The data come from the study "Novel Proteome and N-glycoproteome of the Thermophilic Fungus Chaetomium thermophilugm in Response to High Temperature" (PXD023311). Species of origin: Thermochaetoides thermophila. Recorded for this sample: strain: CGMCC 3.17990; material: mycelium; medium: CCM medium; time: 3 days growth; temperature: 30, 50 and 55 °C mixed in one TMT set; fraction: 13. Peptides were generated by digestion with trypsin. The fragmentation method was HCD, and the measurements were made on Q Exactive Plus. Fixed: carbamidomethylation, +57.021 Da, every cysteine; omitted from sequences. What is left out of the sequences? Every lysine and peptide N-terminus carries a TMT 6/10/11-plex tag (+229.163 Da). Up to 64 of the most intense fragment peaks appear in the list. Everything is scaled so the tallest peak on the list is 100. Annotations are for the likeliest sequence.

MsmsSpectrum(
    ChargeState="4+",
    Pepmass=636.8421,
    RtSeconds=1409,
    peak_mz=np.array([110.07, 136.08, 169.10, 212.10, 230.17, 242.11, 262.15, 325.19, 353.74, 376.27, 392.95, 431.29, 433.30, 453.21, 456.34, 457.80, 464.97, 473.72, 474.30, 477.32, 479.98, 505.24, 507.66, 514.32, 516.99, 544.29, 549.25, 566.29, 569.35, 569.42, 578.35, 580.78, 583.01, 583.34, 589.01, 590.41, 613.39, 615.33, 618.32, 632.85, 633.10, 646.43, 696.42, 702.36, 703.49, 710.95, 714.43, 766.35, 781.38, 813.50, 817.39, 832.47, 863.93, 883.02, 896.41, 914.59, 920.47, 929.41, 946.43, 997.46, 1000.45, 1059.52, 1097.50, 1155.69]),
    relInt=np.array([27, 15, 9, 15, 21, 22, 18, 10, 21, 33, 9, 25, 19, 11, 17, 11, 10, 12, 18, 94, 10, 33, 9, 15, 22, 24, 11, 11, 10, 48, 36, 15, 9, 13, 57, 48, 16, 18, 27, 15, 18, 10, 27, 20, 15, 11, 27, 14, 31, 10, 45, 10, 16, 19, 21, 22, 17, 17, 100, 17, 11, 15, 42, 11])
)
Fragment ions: 230.17 = intact tag, 242.11 = int(PGS), 325.19 = int(PNL), 376.27 = y1+, 453.21 = int(PGSPN), 457.80 = y6++, 477.32 = y2+, 544.29 = b4+, 566.29 = int(PGSPNL), 569.35 = y9-H2O++, 578.35 = y9++, 590.41 = y3+, 615.33 = b5+, 702.36 = b6+, 703.49 = y4+, 817.39 = b7+, 914.59 = y6+, 946.43 = b8+, 1059.52 = b9+, 1155.69 = y9+
What it could be:
  AGADASDEITSAAPGSPNLLTK	0.99
Mods: only the fixed ones | Calculated mass: 2543.3485 Da | Error: -3.6 ppm | Cleavages seen: 12 of 21 | From protein: Uncharacterized protein (CTHT_0053670, G0SBI2) | Position in protein: 88-109 | Residues whose order the peaks leave open: A1-D4, T10-A13, P14-S16, P17-N18